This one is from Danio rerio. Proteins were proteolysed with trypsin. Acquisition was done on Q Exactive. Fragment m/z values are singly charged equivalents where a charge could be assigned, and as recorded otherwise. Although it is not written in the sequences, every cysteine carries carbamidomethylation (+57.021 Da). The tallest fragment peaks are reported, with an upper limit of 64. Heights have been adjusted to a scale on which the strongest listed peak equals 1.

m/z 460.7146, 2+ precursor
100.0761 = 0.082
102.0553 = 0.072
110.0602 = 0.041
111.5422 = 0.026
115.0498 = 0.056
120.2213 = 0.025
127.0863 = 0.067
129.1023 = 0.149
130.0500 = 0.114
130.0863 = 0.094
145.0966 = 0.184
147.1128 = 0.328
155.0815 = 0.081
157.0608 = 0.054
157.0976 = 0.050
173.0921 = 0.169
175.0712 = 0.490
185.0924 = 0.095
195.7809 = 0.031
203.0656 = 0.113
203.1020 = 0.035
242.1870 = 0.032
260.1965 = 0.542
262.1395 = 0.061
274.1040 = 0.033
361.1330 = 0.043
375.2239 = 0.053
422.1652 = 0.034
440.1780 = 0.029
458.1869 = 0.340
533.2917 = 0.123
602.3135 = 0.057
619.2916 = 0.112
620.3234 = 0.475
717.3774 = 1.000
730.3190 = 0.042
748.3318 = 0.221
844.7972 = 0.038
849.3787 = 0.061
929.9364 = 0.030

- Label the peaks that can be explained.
  147.1128 is y1, 748.3318 is y6, 145.0966 is a2, 173.0921 is b2, 129.1023 is y1-H2O, 619.2916 is y5, 130.0863 is y1-NH3, 155.0815 is b2-H2O, 102.0553 is imm. E, 262.1395 is y2, 849.3787 is y7, 375.2239 is y3, 730.3190 is y6-H2O

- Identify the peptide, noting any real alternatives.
  ATEDELDK 99%

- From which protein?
  Tropomyosin alpha-1 chain (tpma, P13104), residues 52 to 59; it is shared, with other genes numbering 1.

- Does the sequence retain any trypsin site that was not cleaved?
  There are none.